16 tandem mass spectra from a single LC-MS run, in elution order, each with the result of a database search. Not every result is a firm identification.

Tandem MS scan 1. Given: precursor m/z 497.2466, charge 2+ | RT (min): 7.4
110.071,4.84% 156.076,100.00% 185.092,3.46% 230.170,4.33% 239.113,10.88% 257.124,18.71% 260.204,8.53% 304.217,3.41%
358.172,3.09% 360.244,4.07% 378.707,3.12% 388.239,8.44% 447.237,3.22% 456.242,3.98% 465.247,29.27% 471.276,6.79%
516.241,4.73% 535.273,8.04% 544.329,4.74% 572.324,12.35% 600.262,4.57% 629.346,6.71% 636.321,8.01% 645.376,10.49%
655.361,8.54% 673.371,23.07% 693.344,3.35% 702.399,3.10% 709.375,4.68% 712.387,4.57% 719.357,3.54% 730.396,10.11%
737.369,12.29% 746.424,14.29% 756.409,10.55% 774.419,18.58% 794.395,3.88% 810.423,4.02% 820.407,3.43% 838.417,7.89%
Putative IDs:
#1 [TMT6plex]-GTM[Oxidation]TTTH | confident, 99%
Annotated peaks:
110.071,4.84%[immonium H] 156.076,100.00%[y1] 185.092,3.46%[unassigned] 230.170,4.33%[whole tag] 239.113,10.88%[y2-H2O] 257.124,18.71%[y2] 260.204,8.53%[unassigned] 304.217,3.41%[unassigned]
358.172,3.09%[y3] 360.244,4.07%[a2] 378.707,3.12%[unassigned] 388.239,8.44%[b2] 447.237,3.22%[unassigned] 456.242,3.98%[unassigned] 465.247,29.27%[precursor-CH4SO++] 471.276,6.79%[b3-CH4SO]
516.241,4.73%[unassigned] 535.273,8.04%[b3] 544.329,4.74%[unassigned] 572.324,12.35%[b4-CH4SO] 600.262,4.57%[unassigned] 629.346,6.71%[unassigned] 636.321,8.01%[b4] 645.376,10.49%[unassigned]
655.361,8.54%[unassigned] 673.371,23.07%[b5-CH4SO] 693.344,3.35%[unassigned] 702.399,3.10%[unassigned] 709.375,4.68%[a5] 712.387,4.57%[unassigned] 719.357,3.54%[b5-H2O] 730.396,10.11%[unassigned]
737.369,12.29%[b5] 746.424,14.29%[unassigned] 756.409,10.55%[unassigned] 774.419,18.58%[b6-CH4SO] 794.395,3.88%[unassigned] 810.423,4.02%[a6] 820.407,3.43%[b6-H2O] 838.417,7.89%[b6]

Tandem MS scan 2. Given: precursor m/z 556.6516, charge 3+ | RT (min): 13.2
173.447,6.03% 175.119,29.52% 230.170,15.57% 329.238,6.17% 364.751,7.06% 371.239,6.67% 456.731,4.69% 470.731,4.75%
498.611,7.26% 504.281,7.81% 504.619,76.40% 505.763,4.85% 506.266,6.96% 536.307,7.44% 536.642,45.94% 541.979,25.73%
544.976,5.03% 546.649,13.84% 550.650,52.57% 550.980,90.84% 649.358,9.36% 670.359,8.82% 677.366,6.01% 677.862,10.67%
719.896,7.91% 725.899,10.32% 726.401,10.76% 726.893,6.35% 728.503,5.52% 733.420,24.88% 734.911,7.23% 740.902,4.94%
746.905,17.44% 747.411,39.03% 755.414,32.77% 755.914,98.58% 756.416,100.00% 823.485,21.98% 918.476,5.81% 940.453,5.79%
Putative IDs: unknown

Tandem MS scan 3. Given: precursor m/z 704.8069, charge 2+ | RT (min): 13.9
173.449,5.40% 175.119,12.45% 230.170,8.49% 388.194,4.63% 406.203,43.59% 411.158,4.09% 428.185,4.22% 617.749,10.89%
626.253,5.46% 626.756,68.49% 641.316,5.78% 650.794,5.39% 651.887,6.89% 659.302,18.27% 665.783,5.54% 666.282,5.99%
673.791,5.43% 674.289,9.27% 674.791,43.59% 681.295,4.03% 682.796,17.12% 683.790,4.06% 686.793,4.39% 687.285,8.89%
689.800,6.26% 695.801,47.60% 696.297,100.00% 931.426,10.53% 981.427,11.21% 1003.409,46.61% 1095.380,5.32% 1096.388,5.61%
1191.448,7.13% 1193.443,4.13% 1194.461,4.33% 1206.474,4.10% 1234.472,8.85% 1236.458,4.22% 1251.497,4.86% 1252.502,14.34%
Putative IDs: no peptide assigned

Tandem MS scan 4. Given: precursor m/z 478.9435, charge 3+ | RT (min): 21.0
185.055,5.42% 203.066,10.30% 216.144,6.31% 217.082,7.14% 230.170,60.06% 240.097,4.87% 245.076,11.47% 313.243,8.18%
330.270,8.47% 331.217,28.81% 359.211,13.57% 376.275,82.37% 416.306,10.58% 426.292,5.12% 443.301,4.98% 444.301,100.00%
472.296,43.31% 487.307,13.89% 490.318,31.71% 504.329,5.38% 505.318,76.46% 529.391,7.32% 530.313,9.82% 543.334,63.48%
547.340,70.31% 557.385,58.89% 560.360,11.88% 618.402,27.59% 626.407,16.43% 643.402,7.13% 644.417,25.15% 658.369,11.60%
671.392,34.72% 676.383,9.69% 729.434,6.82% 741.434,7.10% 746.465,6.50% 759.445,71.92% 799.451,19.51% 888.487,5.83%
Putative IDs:
#1 [TMT6plex]-TLLSDEGNK[TMT6plex] | confident, 99%
Annotated peaks:
185.055,5.42%[int(SD-H2O)] 203.066,10.30%[int(SD)] 216.144,6.31%[unassigned] 217.082,7.14%[int(DE-CO)] 230.170,60.06%[whole tag] 240.097,4.87%[unassigned] 245.076,11.47%[int(DE)] 313.243,8.18%[unassigned]
330.270,8.47%[unassigned] 331.217,28.81%[b1] 359.211,13.57%[unassigned] 376.275,82.37%[y1] 416.306,10.58%[a2] 426.292,5.12%[b2-H2O] 443.301,4.98%[unassigned] 444.301,100.00%[b2]
472.296,43.31%[unassigned] 487.307,13.89%[unassigned] 490.318,31.71%[y2] 504.329,5.38%[unassigned] 505.318,76.46%[unassigned] 529.391,7.32%[a3] 530.313,9.82%[y3-NH3] 543.334,63.48%[unassigned]
547.340,70.31%[y3] 557.385,58.89%[b3] 560.360,11.88%[unassigned] 618.402,27.59%[unassigned] 626.407,16.43%[b4-H2O] 643.402,7.13%[unassigned] 644.417,25.15%[b4] 658.369,11.60%[y4-H2O]
671.392,34.72%[unassigned] 676.383,9.69%[y4] 729.434,6.82%[unassigned] 741.434,7.10%[b5-H2O] 746.465,6.50%[unassigned] 759.445,71.92%[b5] 799.451,19.51%[unassigned] 888.487,5.83%[b6]

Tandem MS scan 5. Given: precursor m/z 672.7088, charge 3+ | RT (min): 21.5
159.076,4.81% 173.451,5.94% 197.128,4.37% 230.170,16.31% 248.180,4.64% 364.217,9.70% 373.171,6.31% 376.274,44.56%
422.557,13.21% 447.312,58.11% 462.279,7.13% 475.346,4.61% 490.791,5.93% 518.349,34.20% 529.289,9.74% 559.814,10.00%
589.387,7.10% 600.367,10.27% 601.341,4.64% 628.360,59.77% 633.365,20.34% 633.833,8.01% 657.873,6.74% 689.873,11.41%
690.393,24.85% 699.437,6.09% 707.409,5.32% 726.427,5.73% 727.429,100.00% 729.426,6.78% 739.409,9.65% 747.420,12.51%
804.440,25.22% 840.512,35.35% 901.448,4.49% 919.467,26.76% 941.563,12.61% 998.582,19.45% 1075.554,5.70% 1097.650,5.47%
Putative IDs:
#1 [TMT6plex]-QGGGVVITGVDGGGN[Deamidated]AAK[TMT6plex] | confident, 98%
Annotated peaks:
159.076,4.81%[int(TG)] 173.451,5.94%[unassigned] 197.128,4.37%[unassigned] 230.170,16.31%[whole tag] 248.180,4.64%[unassigned] 364.217,9.70%[unassigned] 373.171,6.31%[int(TGVD)] 376.274,44.56%[y1]
422.557,13.21%[unassigned] 447.312,58.11%[y2] 462.279,7.13%[unassigned] 475.346,4.61%[unassigned] 490.791,5.93%[unassigned] 518.349,34.20%[y3] 529.289,9.74%[b4] 559.814,10.00%[unassigned]
589.387,7.10%[unassigned] 600.367,10.27%[a5] 601.341,4.64%[unassigned] 628.360,59.77%[b5] 633.365,20.34%[unassigned] 633.833,8.01%[unassigned] 657.873,6.74%[unassigned] 689.873,11.41%[unassigned]
690.393,24.85%[y5] 699.437,6.09%[a6] 707.409,5.32%[unassigned] 726.427,5.73%[unassigned] 727.429,100.00%[b6] 729.426,6.78%[unassigned] 739.409,9.65%[unassigned] 747.420,12.51%[y6]
804.440,25.22%[y7] 840.512,35.35%[b7] 901.448,4.49%[y8-H2O] 919.467,26.76%[y8] 941.563,12.61%[b8] 998.582,19.45%[b9] 1075.554,5.70%[y10] 1097.650,5.47%[b10]

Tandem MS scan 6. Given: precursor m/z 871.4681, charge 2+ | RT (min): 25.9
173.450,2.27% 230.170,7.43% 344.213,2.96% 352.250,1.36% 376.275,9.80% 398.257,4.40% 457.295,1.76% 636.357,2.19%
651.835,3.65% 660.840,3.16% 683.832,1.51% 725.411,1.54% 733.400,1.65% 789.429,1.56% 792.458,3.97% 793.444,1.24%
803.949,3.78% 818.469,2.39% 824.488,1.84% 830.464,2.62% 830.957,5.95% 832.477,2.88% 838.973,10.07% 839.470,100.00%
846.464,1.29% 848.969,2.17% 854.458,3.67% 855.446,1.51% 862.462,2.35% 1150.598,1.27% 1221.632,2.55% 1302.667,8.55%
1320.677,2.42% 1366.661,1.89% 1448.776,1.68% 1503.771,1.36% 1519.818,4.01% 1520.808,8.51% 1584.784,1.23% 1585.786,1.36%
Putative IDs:
#1 [TMT6plex]-NIANM[Oxidation]VPPFDK[TMT6plex] and a sodium ion in place of a proton (+21.982 Da), position not fixed by the fragments | unlikely, 35%
Annotated peaks:
173.450,2.27%[unassigned] 230.170,7.43%[whole tag] 344.213,2.96%[b1] 352.250,1.36%[unassigned] 376.275,9.80%[y1] 398.257,4.40%[unassigned] 457.295,1.76%[b2] 636.357,2.19%[unassigned]
651.835,3.65%[unassigned] 660.840,3.16%[unassigned] 683.832,1.51%[unassigned] 725.411,1.54%[b5-CH4SO] 733.400,1.65%[unassigned] 789.429,1.56%[unassigned] 792.458,3.97%[unassigned] 793.444,1.24%[unassigned]
803.949,3.78%[unassigned] 818.469,2.39%[unassigned] 824.488,1.84%[unassigned] 830.464,2.62%[unassigned] 830.957,5.95%[unassigned] 832.477,2.88%[unassigned] 838.973,10.07%[unassigned] 839.470,100.00%[precursor-CH4SO++]
846.464,1.29%[unassigned] 848.969,2.17%[unassigned] 854.458,3.67%[y5] 855.446,1.51%[unassigned] 862.462,2.35%[precursor-H2O++] 1150.598,1.27%[y8-CH4SO] 1221.632,2.55%[unassigned] 1302.667,8.55%[b10-CH4SO]
1320.677,2.42%[unassigned] 1366.661,1.89%[b10] 1448.776,1.68%[unassigned] 1503.771,1.36%[unassigned] 1519.818,4.01%[unassigned] 1520.808,8.51%[unassigned] 1584.784,1.23%[unassigned] 1585.786,1.36%[unassigned]

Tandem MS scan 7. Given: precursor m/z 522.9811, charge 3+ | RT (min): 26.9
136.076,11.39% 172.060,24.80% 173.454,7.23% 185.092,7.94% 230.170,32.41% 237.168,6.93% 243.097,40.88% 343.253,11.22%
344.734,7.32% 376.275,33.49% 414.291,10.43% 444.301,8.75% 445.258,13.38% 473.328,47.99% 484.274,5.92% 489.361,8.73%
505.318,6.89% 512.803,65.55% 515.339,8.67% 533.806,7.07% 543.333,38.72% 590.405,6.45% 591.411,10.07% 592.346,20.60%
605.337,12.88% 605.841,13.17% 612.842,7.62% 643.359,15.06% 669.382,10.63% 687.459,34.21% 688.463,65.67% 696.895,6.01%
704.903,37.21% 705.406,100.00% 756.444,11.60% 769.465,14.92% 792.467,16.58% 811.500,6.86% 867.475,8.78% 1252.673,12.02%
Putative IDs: no reliable match

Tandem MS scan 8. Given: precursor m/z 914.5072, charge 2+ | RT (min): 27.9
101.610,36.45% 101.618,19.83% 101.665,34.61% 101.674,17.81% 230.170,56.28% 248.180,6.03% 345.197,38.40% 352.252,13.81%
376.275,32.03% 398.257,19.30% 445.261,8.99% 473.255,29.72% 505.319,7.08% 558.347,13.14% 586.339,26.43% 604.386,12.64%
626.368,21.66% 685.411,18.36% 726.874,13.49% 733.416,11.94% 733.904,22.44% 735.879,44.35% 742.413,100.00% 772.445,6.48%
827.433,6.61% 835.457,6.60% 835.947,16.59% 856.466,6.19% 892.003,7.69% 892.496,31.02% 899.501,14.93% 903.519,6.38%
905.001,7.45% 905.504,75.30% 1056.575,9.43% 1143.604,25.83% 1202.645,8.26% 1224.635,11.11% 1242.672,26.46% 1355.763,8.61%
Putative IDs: not identified

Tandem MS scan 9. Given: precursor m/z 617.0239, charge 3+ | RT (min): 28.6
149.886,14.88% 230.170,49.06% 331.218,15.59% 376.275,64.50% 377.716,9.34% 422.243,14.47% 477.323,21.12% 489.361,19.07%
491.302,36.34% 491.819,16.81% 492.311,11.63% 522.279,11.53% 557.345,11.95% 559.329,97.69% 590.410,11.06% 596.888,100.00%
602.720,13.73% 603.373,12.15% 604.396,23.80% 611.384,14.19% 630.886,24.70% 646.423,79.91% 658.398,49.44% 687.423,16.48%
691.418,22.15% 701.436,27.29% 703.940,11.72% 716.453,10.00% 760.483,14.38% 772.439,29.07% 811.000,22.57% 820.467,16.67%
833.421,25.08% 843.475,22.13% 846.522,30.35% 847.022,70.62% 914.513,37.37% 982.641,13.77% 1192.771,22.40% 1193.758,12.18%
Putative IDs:
#1 [TMT6plex]-VEVTNAAIESLDK[TMT6plex] selected as M+2 | confident, 99%
Annotated peaks:
149.886,14.88%[unassigned] 230.170,49.06%[whole tag] 331.218,15.59%[unassigned] 376.275,64.50%[y1] 377.716,9.34%[unassigned] 422.243,14.47%[unassigned] 477.323,21.12%[unassigned] 489.361,19.07%[unassigned]
491.302,36.34%[y2] 491.819,16.81%[unassigned] 492.311,11.63%[unassigned] 522.279,11.53%[unassigned] 557.345,11.95%[b3] 559.329,97.69%[unassigned] 590.410,11.06%[unassigned] 596.888,100.00%[unassigned]
602.720,13.73%[unassigned] 603.373,12.15%[unassigned] 604.396,23.80%[unassigned] 611.384,14.19%[unassigned] 630.886,24.70%[unassigned] 646.423,79.91%[unassigned] 658.398,49.44%[b4] 687.423,16.48%[unassigned]
691.418,22.15%[y4] 701.436,27.29%[unassigned] 703.940,11.72%[unassigned] 716.453,10.00%[unassigned] 760.483,14.38%[unassigned] 772.439,29.07%[b5] 811.000,22.57%[unassigned] 820.467,16.67%[y5]
833.421,25.08%[unassigned] 843.475,22.13%[b6] 846.522,30.35%[unassigned] 847.022,70.62%[unassigned] 914.513,37.37%[b7] 982.641,13.77%[unassigned] 1192.771,22.40%[unassigned] 1193.758,12.18%[unassigned]

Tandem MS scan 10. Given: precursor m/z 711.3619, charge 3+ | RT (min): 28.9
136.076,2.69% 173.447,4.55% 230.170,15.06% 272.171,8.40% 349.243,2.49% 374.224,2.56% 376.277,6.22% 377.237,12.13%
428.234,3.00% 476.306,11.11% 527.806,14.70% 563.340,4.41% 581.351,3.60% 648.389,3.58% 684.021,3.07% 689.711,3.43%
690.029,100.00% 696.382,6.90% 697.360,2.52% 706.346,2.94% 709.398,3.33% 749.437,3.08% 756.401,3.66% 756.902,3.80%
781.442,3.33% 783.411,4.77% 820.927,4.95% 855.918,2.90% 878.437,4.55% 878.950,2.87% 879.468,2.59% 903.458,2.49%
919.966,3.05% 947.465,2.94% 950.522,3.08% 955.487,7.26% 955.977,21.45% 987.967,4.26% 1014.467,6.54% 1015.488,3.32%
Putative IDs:
#1 [TMT6plex]-M[Oxidation]DEWGVDVALTGSQK[TMT6plex] with a sodium ion in place of a proton (+21.982 Da) (unlocalised) | possible, 40%
Annotated peaks:
136.076,2.69%[unassigned] 173.447,4.55%[unassigned] 230.170,15.06%[whole tag] 272.171,8.40%[unassigned] 349.243,2.49%[unassigned] 374.224,2.56%[unassigned] 376.277,6.22%[y1] 377.237,12.13%[unassigned]
428.234,3.00%[b2-CH4SO] 476.306,11.11%[unassigned] 527.806,14.70%[unassigned] 563.340,4.41%[unassigned] 581.351,3.60%[unassigned] 648.389,3.58%[y4] 684.021,3.07%[unassigned] 689.711,3.43%[unassigned]
690.029,100.00%[precursor-CH4SO+++] 696.382,6.90%[unassigned] 697.360,2.52%[unassigned] 706.346,2.94%[unassigned] 709.398,3.33%[unassigned] 749.437,3.08%[y5] 756.401,3.66%[y12++] 756.902,3.80%[y12++ isotope]
781.442,3.33%[unassigned] 783.411,4.77%[unassigned] 820.927,4.95%[y13++] 855.918,2.90%[unassigned] 878.437,4.55%[y14++] 878.950,2.87%[unassigned] 879.468,2.59%[unassigned] 903.458,2.49%[unassigned]
919.966,3.05%[unassigned] 947.465,2.94%[unassigned] 950.522,3.08%[unassigned] 955.487,7.26%[unassigned] 955.977,21.45%[unassigned] 987.967,4.26%[unassigned] 1014.467,6.54%[unassigned] 1015.488,3.32%[unassigned]

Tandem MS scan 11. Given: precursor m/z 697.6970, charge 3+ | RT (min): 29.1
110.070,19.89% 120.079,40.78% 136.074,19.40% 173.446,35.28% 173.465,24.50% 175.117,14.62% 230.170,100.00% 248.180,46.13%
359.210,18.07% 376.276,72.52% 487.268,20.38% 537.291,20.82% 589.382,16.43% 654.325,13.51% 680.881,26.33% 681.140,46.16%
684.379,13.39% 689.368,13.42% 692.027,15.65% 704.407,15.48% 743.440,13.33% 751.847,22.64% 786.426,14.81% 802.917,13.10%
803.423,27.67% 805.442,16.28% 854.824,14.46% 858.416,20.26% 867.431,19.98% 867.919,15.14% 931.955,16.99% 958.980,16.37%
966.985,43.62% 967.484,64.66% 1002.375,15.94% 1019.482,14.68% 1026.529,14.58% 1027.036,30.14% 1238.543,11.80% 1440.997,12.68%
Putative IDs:
#1 [TMT6plex]-EQPFASEFTVDNVK[TMT6plex] and a sodium ion in place of a proton (+21.982 Da), position not fixed by the fragments | possible, 40%
Annotated peaks:
110.070,19.89%[unassigned] 120.079,40.78%[immonium F] 136.074,19.40%[unassigned] 173.446,35.28%[unassigned] 173.465,24.50%[unassigned] 175.117,14.62%[unassigned] 230.170,100.00%[whole tag] 248.180,46.13%[unassigned]
359.210,18.07%[b1] 376.276,72.52%[y1] 487.268,20.38%[b2] 537.291,20.82%[y7++] 589.382,16.43%[y3] 654.325,13.51%[unassigned] 680.881,26.33%[unassigned] 681.140,46.16%[unassigned]
684.379,13.39%[unassigned] 689.368,13.42%[unassigned] 692.027,15.65%[unassigned] 704.407,15.48%[unassigned] 743.440,13.33%[unassigned] 751.847,22.64%[unassigned] 786.426,14.81%[unassigned] 802.917,13.10%[unassigned]
803.423,27.67%[unassigned] 805.442,16.28%[unassigned] 854.824,14.46%[unassigned] 858.416,20.26%[y13-NH3++] 867.431,19.98%[unassigned] 867.919,15.14%[unassigned] 931.955,16.99%[unassigned] 958.980,16.37%[unassigned]
966.985,43.62%[unassigned] 967.484,64.66%[unassigned] 1002.375,15.94%[unassigned] 1019.482,14.68%[unassigned] 1026.529,14.58%[unassigned] 1027.036,30.14%[unassigned] 1238.543,11.80%[unassigned] 1440.997,12.68%[unassigned]

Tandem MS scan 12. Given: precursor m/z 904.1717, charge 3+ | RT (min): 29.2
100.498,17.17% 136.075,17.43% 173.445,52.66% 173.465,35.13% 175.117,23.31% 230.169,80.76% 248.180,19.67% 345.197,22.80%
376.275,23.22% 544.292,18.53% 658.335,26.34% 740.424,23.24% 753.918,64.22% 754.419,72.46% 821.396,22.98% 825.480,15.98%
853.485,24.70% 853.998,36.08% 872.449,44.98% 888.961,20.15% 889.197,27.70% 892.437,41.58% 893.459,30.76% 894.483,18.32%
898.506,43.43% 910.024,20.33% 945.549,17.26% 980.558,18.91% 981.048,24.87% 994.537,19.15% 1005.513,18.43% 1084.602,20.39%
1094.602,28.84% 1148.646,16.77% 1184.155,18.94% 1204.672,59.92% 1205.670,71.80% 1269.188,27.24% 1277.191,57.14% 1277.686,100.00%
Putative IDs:
#1 [TMT6plex]-N[Deamidated]AQNYAIGSK[TMT6plex]PLTAALNVYSR | confident, 98%
Annotated peaks:
100.498,17.17%[unassigned] 136.075,17.43%[immonium Y] 173.445,52.66%[unassigned] 173.465,35.13%[unassigned] 175.117,23.31%[y1] 230.169,80.76%[whole tag] 248.180,19.67%[unassigned] 345.197,22.80%[b1]
376.275,23.22%[unassigned] 544.292,18.53%[b3] 658.335,26.34%[b4] 740.424,23.24%[unassigned] 753.918,64.22%[b10++] 754.419,72.46%[b10++ isotope] 821.396,22.98%[b5] 825.480,15.98%[unassigned]
853.485,24.70%[y14++] 853.998,36.08%[unassigned] 872.449,44.98%[unassigned] 888.961,20.15%[unassigned] 889.197,27.70%[unassigned] 892.437,41.58%[b6] 893.459,30.76%[unassigned] 894.483,18.32%[unassigned]
898.506,43.43%[precursor-NH3+++] 910.024,20.33%[y15++] 945.549,17.26%[y16++] 980.558,18.91%[b15++] 981.048,24.87%[unassigned] 994.537,19.15%[y9] 1005.513,18.43%[b7] 1084.602,20.39%[unassigned]
1094.602,28.84%[unassigned] 1148.646,16.77%[unassigned] 1184.155,18.94%[unassigned] 1204.672,59.92%[y11] 1205.670,71.80%[y11 isotope] 1269.188,27.24%[unassigned] 1277.191,57.14%[unassigned] 1277.686,100.00%[unassigned]

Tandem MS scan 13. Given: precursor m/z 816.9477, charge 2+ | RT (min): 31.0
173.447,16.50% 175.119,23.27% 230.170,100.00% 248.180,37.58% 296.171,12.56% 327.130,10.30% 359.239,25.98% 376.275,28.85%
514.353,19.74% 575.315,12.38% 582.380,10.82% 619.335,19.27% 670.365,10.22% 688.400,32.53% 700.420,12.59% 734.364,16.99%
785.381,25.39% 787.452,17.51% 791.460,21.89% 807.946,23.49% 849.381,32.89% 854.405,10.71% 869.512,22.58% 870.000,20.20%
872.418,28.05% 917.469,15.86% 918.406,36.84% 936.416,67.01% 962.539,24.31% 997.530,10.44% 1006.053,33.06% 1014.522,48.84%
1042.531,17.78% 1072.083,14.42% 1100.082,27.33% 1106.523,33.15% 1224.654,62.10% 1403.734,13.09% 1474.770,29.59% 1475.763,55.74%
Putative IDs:
#1 [TMT6plex]-SLEEAYEALK[TMT6plex] with a sodium ion in place of a proton (+21.982 Da) (unlocalised) | unlikely, 20%
#2 [TMT6plex]-TTVSPETILESAR | unlikely, 10%
The evidence is split between these peptides.
Annotated peaks for the first candidate:
173.447,16.50%[unassigned] 175.119,23.27%[unassigned] 230.170,100.00%[whole tag] 248.180,37.58%[unassigned] 296.171,12.56%[unassigned] 327.130,10.30%[unassigned] 359.239,25.98%[unassigned] 376.275,28.85%[y1]
514.353,19.74%[unassigned] 575.315,12.38%[unassigned] 582.380,10.82%[unassigned] 619.335,19.27%[unassigned] 670.365,10.22%[b4-H2O] 688.400,32.53%[unassigned] 700.420,12.59%[unassigned] 734.364,16.99%[unassigned]
785.381,25.39%[unassigned] 787.452,17.51%[unassigned] 791.460,21.89%[unassigned] 807.946,23.49%[precursor-H2O++] 849.381,32.89%[unassigned] 854.405,10.71%[unassigned] 869.512,22.58%[unassigned] 870.000,20.20%[unassigned]
872.418,28.05%[unassigned] 917.469,15.86%[unassigned] 918.406,36.84%[unassigned] 936.416,67.01%[unassigned] 962.539,24.31%[unassigned] 997.530,10.44%[unassigned] 1006.053,33.06%[unassigned] 1014.522,48.84%[unassigned]
1042.531,17.78%[unassigned] 1072.083,14.42%[unassigned] 1100.082,27.33%[unassigned] 1106.523,33.15%[unassigned] 1224.654,62.10%[unassigned] 1403.734,13.09%[unassigned] 1474.770,29.59%[unassigned] 1475.763,55.74%[unassigned]

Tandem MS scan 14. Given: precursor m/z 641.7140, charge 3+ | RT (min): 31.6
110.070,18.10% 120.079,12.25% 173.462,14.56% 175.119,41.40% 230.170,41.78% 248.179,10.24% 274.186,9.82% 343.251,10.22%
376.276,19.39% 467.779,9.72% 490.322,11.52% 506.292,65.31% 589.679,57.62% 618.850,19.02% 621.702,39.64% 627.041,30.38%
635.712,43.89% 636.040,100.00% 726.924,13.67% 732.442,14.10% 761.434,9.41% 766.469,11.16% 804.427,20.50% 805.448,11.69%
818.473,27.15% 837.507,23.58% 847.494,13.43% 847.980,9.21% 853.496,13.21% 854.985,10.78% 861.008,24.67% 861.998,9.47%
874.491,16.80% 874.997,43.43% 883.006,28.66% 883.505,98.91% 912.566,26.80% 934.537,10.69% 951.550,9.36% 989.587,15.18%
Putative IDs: unknown

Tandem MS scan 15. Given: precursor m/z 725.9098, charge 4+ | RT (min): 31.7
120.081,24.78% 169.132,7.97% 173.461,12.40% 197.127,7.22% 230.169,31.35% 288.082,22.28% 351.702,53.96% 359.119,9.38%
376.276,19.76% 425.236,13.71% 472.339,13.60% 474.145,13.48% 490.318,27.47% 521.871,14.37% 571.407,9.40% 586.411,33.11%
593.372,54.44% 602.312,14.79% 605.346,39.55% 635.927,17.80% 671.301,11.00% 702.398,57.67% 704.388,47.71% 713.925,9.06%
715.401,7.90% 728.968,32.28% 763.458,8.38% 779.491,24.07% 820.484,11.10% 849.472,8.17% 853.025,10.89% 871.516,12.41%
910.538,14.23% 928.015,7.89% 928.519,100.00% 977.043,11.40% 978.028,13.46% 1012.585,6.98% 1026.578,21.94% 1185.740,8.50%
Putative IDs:
#1 [TMT6plex]-WADIIK[TMT6plex]PGSVNTDPVFPN[Deamidated]NK[TMT6plex] | probable, 95%
Annotated peaks:
120.081,24.78%[immonium F] 169.132,7.97%[int(PV-CO)] 173.461,12.40%[unassigned] 197.127,7.22%[int(PV)] 230.169,31.35%[whole tag] 288.082,22.28%[unassigned] 351.702,53.96%[y4++] 359.119,9.38%[unassigned]
376.276,19.76%[y1] 425.236,13.71%[y5++] 472.339,13.60%[unassigned] 474.145,13.48%[unassigned] 490.318,27.47%[y2] 521.871,14.37%[unassigned] 571.407,9.40%[unassigned] 586.411,33.11%[unassigned]
593.372,54.44%[b6++] 602.312,14.79%[b3] 605.346,39.55%[y3] 635.927,17.80%[unassigned] 671.301,11.00%[unassigned] 702.398,57.67%[y4] 704.388,47.71%[unassigned] 713.925,9.06%[b9++]
715.401,7.90%[b4] 728.968,32.28%[unassigned] 763.458,8.38%[b10++] 779.491,24.07%[unassigned] 820.484,11.10%[b11++] 849.472,8.17%[y5] 853.025,10.89%[unassigned] 871.516,12.41%[unassigned]
910.538,14.23%[unassigned] 928.015,7.89%[unassigned] 928.519,100.00%[b13++] 977.043,11.40%[b14++] 978.028,13.46%[unassigned] 1012.585,6.98%[unassigned] 1026.578,21.94%[b15++] 1185.740,8.50%[b6]

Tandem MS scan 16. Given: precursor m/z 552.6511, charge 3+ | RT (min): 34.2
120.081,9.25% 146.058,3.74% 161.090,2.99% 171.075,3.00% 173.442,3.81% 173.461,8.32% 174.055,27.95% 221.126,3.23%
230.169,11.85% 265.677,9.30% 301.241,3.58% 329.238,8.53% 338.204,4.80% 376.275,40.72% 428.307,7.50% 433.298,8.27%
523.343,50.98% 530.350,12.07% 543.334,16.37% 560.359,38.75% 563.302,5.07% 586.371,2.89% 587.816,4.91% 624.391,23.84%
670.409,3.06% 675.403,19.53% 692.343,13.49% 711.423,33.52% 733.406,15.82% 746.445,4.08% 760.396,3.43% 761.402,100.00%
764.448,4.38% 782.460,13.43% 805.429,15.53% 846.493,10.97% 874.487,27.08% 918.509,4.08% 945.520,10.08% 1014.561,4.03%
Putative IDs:
#1 [TMT6plex]-VVDW[Dioxidation]LASTFK[TMT6plex] | probable, 90%
Annotated peaks:
120.081,9.25%[immonium F] 146.058,3.74%[unassigned] 161.090,2.99%[unassigned] 171.075,3.00%[unassigned] 173.442,3.81%[unassigned] 173.461,8.32%[unassigned] 174.055,27.95%[unassigned] 221.126,3.23%[unassigned]
230.169,11.85%[whole tag] 265.677,9.30%[unassigned] 301.241,3.58%[a1] 329.238,8.53%[b1] 338.204,4.80%[unassigned] 376.275,40.72%[y1] 428.307,7.50%[b2] 433.298,8.27%[unassigned]
523.343,50.98%[y2] 530.350,12.07%[unassigned] 543.334,16.37%[b3] 560.359,38.75%[unassigned] 563.302,5.07%[unassigned] 586.371,2.89%[unassigned] 587.816,4.91%[unassigned] 624.391,23.84%[y3]
670.409,3.06%[unassigned] 675.403,19.53%[unassigned] 692.343,13.49%[unassigned] 711.423,33.52%[y4] 733.406,15.82%[a4] 746.445,4.08%[unassigned] 760.396,3.43%[unassigned] 761.402,100.00%[b4]
764.448,4.38%[y5-H2O] 782.460,13.43%[y5] 805.429,15.53%[unassigned] 846.493,10.97%[a5] 874.487,27.08%[b5] 918.509,4.08%[unassigned] 945.520,10.08%[b6] 1014.561,4.03%[unassigned]

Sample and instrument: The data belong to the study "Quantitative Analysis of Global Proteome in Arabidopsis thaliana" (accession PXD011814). The sample was sourced from Arabidopsis thaliana. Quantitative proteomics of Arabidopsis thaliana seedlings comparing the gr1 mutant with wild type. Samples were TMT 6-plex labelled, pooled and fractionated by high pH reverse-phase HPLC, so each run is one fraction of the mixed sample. The sample: material: seedling. For digestion, trypsin was used. Spectra from Q Exactive, fragmentation method HCD.